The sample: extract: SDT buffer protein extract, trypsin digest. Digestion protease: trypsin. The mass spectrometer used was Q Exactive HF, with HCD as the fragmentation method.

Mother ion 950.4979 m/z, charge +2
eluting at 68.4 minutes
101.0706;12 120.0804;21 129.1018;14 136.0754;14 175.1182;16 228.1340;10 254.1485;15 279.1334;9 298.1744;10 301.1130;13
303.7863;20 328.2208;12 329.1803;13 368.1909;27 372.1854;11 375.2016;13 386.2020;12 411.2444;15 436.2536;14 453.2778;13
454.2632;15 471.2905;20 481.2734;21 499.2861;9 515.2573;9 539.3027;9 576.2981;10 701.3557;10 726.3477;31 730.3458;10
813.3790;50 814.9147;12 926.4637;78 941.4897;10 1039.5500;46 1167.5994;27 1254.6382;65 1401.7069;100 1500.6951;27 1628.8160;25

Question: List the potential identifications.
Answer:
* GTIGGIFSQILSGEEHVR, probability 0.99

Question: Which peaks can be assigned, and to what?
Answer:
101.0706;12 [immonium Q] 120.0804;21 [immonium F] 129.1018;14 [?] 136.0754;14 [?] 175.1182;16 [y(1)] 228.1340;10 [internal IGG] 254.1485;15 [b(3)-H2O] 279.1334;9 [?] 298.1744;10 [?] 301.1130;13 [?]
303.7863;20 [?] 328.2208;12 [?] 329.1803;13 [b(4)] 368.1909;27 [b(5)-H2O] 372.1854;11 [?] 375.2016;13 [internal GGIF] 386.2020;12 [b(5)] 411.2444;15 [y(3)] 436.2536;14 [?] 453.2778;13 [?]
454.2632;15 [?] 471.2905;20 [a(6)] 481.2734;21 [b(6)-H2O] 499.2861;9 [b(6)] 515.2573;9 [?] 539.3027;9 [?] 576.2981;10 [?] 701.3557;10 [y(12)++] 726.3477;31 [y(6)] 730.3458;10 [?]
813.3790;50 [y(7)] 814.9147;12 [y(15)++] 926.4637;78 [y(8)] 941.4897;10 [parent-H2O++] 1039.5500;46 [y(9)] 1167.5994;27 [y(10)] 1254.6382;65 [y(11)] 1401.7069;100 [y(12)] 1500.6951;27 [?] 1628.8160;25 [?]

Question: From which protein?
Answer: Apoptosis inhibitor 5-like (LOC116306819, A0A6P8J5X7, Actinia tenebrosa), residues 133 to 150.